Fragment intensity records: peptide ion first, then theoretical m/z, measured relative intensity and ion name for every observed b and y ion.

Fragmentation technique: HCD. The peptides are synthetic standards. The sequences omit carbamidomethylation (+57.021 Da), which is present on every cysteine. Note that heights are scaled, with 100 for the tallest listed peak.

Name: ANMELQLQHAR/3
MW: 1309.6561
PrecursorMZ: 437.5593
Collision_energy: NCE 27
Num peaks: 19
175.119 14 y1
186.087 56 b2
192.111 2 y3^2
246.156 17 y2
256.140 2 y4^2
312.682 9 y5^2
317.128 4 b3
376.712 24 y6^2
383.215 40 y3
433.254 100 y7^2
497.775 39 y8^2
511.274 52 y4
563.295 66 y9^2
568.779 2 b10^2
620.317 15 y10^2
624.358 75 y5
752.416 38 y6
865.500 26 y7
994.543 11 y8

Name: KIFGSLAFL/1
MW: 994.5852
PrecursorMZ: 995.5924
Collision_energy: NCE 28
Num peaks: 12
242.186 3 b2
279.170 5 y2
350.207 2 y3
389.255 11 b3
446.276 8 b4
463.292 2 y4
533.308 21 b5
646.392 55 b6
717.429 100 b7
754.413 16 y7
864.498 98 b8
867.497 3 y8

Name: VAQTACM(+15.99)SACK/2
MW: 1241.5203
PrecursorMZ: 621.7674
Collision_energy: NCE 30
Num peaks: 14
147.113 19 y1
171.113 32 b2
299.171 27 b3
307.143 23 y2
378.181 7 y3
386.643 9 y6^2
400.219 6 b4
465.213 19 y4
536.715 10 y9^2
612.248 100 y5
772.279 50 y6
843.316 63 y7
944.363 99 y8
1072.422 23 y9